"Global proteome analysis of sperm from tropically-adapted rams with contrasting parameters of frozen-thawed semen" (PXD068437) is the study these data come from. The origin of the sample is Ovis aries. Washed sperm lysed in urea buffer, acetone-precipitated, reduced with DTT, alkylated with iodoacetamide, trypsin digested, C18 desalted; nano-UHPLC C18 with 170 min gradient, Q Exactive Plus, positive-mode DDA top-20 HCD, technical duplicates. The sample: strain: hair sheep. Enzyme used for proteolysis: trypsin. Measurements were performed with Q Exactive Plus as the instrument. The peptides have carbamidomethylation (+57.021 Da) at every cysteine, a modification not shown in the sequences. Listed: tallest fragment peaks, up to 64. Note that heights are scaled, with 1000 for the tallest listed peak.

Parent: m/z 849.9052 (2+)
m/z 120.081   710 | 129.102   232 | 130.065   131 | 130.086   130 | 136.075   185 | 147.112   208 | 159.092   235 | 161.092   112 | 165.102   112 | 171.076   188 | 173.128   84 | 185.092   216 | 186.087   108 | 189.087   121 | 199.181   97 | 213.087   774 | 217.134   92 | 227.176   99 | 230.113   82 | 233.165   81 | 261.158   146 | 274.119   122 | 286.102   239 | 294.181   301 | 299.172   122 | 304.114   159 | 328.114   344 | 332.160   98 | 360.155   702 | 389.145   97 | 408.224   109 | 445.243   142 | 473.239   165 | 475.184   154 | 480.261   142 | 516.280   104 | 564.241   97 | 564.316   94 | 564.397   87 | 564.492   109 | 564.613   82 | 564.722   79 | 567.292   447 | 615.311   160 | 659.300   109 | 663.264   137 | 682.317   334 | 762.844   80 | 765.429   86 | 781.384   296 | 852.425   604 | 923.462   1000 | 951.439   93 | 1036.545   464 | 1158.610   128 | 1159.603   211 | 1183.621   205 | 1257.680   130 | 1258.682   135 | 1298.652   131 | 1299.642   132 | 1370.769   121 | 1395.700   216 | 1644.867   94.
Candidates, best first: {"TSDPDFLAAVDSWFK": "99%"}
PTMs: none | Molecular formula: C79H111N17O25 | Mass error: +1.3 ppm | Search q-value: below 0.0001
Explained peaks:
m/z 120.081   710 (immonium F) | 129.102   232 (y1-18) | 130.065   131 (n/a) | 130.086   130 (y1-17) | 136.075   185 (n/a) | 147.112   208 (y1) | 159.092   235 (immonium W) | 161.092   112 (a2) | 165.102   112 (n/a) | 171.076   188 (b2-18) | 173.128   84 (n/a) | 185.092   216 (int DP-28) | 186.087   108 (n/a) | 189.087   121 (b2) | 199.181   97 (n/a) | 213.087   774 (int DP) | 217.134   92 (n/a) | 227.176   99 (n/a) | 230.113   82 (n/a) | 233.165   81 (int FL-28) | 261.158   146 (int FL) | 274.119   122 (int SW) | 286.102   239 (b3-18) | 294.181   301 (y2) | 299.172   122 (n/a) | 304.114   159 (b3) | 328.114   344 (int DPD) | 332.160   98 (n/a) | 360.155   702 (int PDF) | 389.145   97 (int DSW) | 408.224   109 (n/a) | 445.243   142 (n/a) | 473.239   165 (int PDFL) | 475.184   154 (int DPDF) | 480.261   142 (y3) | 516.280   104 (n/a) | 564.241   97 (n/a) | 564.316   94 (n/a) | 564.397   87 (n/a) | 564.492   109 (n/a) | 564.613   82 (n/a) | 564.722   79 (n/a) | 567.292   447 (y4) | 615.311   160 (int PDFLAA) | 659.300   109 (n/a) | 663.264   137 (b6) | 682.317   334 (y5) | 762.844   80 (n/a) | 765.429   86 (n/a) | 781.384   296 (y6) | 852.425   604 (y7) | 923.462   1000 (y8) | 951.439   93 (n/a) | 1036.545   464 (y9) | 1158.610   128 (n/a) | 1159.603   211 (n/a) | 1183.621   205 (y10) | 1257.680   130 (n/a) | 1258.682   135 (n/a) | 1298.652   131 (y11) | 1299.642   132 (n/a) | 1370.769   121 (n/a) | 1395.700   216 (y12) | 1644.867   94 (n/a).